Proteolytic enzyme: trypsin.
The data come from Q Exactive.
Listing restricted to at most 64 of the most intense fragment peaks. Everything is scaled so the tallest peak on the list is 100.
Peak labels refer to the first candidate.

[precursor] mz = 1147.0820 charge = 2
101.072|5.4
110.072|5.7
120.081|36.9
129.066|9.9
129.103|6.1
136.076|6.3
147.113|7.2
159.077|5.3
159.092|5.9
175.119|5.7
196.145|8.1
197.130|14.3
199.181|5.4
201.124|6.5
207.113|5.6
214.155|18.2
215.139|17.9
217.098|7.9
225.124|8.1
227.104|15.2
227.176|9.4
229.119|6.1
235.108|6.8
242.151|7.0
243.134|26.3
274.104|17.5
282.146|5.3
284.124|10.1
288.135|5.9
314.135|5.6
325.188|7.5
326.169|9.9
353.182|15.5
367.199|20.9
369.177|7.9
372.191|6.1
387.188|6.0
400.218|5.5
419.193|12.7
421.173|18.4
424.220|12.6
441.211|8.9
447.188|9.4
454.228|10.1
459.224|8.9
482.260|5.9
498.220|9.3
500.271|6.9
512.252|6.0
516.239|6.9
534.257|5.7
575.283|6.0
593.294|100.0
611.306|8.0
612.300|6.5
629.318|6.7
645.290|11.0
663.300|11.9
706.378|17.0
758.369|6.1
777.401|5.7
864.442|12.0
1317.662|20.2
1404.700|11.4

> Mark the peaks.
- y1, 147.113
- y3, 367.199
- y5, 593.294
- y6, 706.378
- y8, 864.442
- y12, 1317.662
- y13, 1404.700
- b2, 243.134
- b6, 663.300
- y1-18, 129.103
- y5-18, 575.283
- b2-18, 225.124
- b3-18, 372.191
- b4-18, 459.224
- b6-18, 645.290
- b7-18, 758.369
- a2, 215.139
- int. SA, 159.077
- int. LL-28, 199.181
- int. LS, 201.124
- int. FS-28, 207.113
- int. FS-18, 217.098
- int. PE, 227.104
- int. LL, 227.176
- int. DL, 229.119
- int. FS, 235.108
- int. SAD, 274.104
- int. PEG, 284.124
- int. SPE, 314.135
- int. PEV, 326.169
- int. SADL, 387.188
- int. QSAL, 400.218
- int. FSAD, 421.173
- int. PEGY, 447.188
- int. PEVQ, 454.228
- int. PEVQSA, 612.300
- imm. Q, 101.072
- imm. F, 120.081
- imm. Y, 136.076

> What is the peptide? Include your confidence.
ELFSADLLSPEVQSALPEGYK - 99%

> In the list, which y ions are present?
y1, y3, y5, y6, y8, y12 and y13.

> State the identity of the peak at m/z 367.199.
You are looking at y3 at m/z 367.199, which corresponds to the last 3 residues (GYK), charge 1+.

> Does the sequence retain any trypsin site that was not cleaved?
Count: 0.